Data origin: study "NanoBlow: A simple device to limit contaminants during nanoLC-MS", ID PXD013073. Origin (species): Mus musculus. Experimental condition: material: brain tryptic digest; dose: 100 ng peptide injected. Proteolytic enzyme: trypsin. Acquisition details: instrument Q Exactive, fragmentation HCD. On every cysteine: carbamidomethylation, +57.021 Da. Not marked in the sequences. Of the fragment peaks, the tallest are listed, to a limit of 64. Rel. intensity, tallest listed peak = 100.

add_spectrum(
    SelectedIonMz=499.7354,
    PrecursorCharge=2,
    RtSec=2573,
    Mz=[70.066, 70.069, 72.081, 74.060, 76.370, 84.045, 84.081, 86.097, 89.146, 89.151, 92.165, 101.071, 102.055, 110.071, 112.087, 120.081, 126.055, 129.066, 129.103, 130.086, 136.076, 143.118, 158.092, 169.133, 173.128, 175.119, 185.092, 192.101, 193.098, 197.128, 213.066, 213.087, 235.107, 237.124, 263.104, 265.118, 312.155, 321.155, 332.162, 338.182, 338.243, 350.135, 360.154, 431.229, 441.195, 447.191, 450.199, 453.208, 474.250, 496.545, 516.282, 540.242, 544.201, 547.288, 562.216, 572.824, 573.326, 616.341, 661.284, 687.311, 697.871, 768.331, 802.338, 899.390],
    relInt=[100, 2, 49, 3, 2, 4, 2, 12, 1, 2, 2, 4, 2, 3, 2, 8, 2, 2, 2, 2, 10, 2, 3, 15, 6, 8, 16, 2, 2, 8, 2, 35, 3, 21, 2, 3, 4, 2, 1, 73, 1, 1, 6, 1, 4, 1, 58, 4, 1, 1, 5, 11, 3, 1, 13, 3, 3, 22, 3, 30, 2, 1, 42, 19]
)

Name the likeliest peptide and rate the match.
#1 VPDFSDYR, 99%

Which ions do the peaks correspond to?
Imm-P (70.07), Imm-V (72.08), Imm-R-NH3 (112.09), Imm-F (120.08), Imm-Y (136.08), y1-NH3 (158.09), a2 (169.13), y1 (175.12), internal PD-CO (185.09), b2 (197.13), internal PD (213.09), internal FS (235.11), internal DF (263.10), b3 (312.16), y2-NH3 (321.16), y2 (338.18), internal DFS (350.14), internal PDF (360.15), y7-H2O++ (441.20), internal PDFS (447.19), y7++ (450.20), y3 (453.21), y4 (540.24), internal PDFSD (562.22), b6 (661.28), y5 (687.31), y6 (802.34), y7 (899.39)